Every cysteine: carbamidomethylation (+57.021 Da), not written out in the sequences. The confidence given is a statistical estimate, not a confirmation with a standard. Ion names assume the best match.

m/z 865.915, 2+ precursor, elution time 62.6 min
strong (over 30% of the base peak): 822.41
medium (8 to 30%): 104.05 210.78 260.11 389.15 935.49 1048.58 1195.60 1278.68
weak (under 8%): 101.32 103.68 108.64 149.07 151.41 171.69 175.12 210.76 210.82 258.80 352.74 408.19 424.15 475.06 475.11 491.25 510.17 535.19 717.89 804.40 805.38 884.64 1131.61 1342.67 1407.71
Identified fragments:
mz,ion
175.12,y(1)
822.41,y(8)
935.49,y(9)
1048.58,y(10)
1195.60,y(11)
1342.67,y(12)
260.11,b(2)
389.15,b(3)
804.40,y(8)-H2O
805.38,y(8)-NH3
1131.61,y(11)-CH4SO
1278.68,y(12)-CH4SO
1407.71,y(13)-CH4SO
408.19,int(FM(+15.99)L)
424.15,int(EFM(+15.99))
104.05,imm M
Peptide call: MQEFM(+15.99)LLPTGASSFR
Chance of being right: 0.99
Other candidates: n/a
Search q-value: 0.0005 | Protein match: Enolase (LOC116297526, A0A6P8I1G4) | Specificity: one end was not made by the enzyme | Order not shown by the fragments: M1-Q2, P8-F14

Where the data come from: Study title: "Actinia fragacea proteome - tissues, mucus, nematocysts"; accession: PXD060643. The sample was prepared from Actinia fragacea. Sample conditions: extract: SDT buffer protein extract, trypsin digest. The digestion used trypsin. Instrument = Q Exactive HF.